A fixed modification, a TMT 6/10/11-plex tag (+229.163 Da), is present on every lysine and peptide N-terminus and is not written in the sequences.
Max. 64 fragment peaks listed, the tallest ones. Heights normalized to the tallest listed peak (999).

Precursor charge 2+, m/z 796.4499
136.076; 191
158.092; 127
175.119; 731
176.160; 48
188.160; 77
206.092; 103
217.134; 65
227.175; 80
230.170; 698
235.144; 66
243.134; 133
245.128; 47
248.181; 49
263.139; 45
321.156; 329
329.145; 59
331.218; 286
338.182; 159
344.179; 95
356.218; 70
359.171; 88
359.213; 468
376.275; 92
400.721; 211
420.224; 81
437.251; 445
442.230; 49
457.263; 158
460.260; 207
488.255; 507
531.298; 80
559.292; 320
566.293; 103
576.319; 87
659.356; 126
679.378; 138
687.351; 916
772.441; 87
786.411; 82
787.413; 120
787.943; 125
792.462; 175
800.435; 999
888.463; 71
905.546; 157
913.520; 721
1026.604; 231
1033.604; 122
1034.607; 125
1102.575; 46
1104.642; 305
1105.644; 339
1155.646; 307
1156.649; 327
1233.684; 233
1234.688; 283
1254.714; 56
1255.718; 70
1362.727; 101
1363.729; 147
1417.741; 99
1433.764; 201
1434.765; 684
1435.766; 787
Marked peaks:
* 800.435 = b(5)
* 687.351 = b(4)
* 175.119 = y(1)
* 913.520 = b(6)
* 230.170 = intact tag
* 488.255 = b(2)
* 359.213 = b(1)
* 437.251 = y(3)
* 1105.644 = y(9) isotope
* 321.156 = y(2)-NH3
* 1156.649 = b(8) isotope
* 559.292 = b(3)
* 1155.646 = b(8)
* 1104.642 = y(9)
* 331.218 = a(1)
* 1234.688 = y(10) isotope
* 1233.684 = y(10)
* 1026.604 = b(7)
* 460.260 = a(2)
* 136.076 = immonium Y
* 792.462 = y(6)
* 338.182 = y(2)
* 905.546 = y(7)
* 679.378 = y(5)
* 243.134 = internal LE
* 158.092 = y(1)-NH3
* 659.356 = a(4)
* 1034.607 = y(8) isotope
* 1033.604 = y(8)
* 566.293 = y(4)
* 772.441 = a(5)
* 420.224 = y(3)-NH3
* 531.298 = a(3)
* 227.175 = internal LL
* 1255.718 = b(9) isotope
* 356.218 = internal LLE
* 235.144 = internal VY-CO
* 329.145 = internal EAQ
* 1254.714 = b(9)
* 442.230 = internal EAQL
* 263.139 = internal VY
Ranked matches:
* EEAQLLLEVYR, confident
Calculated monoisotopic mass: 1590.8820 Da
Mass error: +2.0 ppm
Source protein: Putative peptidyl-prolyl cis-trans isomerase dodo (dod, P54353)
Location: 86-96
Precursor neutral mass: 1590.885 Da
Stretches of unproven order: none

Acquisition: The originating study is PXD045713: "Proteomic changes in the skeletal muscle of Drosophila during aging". Sample from Drosophila melanogaster. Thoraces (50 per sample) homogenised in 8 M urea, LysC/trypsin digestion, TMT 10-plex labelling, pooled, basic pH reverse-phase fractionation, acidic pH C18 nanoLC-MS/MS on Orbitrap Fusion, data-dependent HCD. Conditions of this sample: run type: fraction series; strain: w1118; material: thorax (skeletal muscle), male; mixed conditions: age 1 week and 8 weeks; fraction: 12. Digestion of the proteins employed trypsin. The peptide ions were fragmented by HCD; the mass spectrometer was Orbitrap Fusion.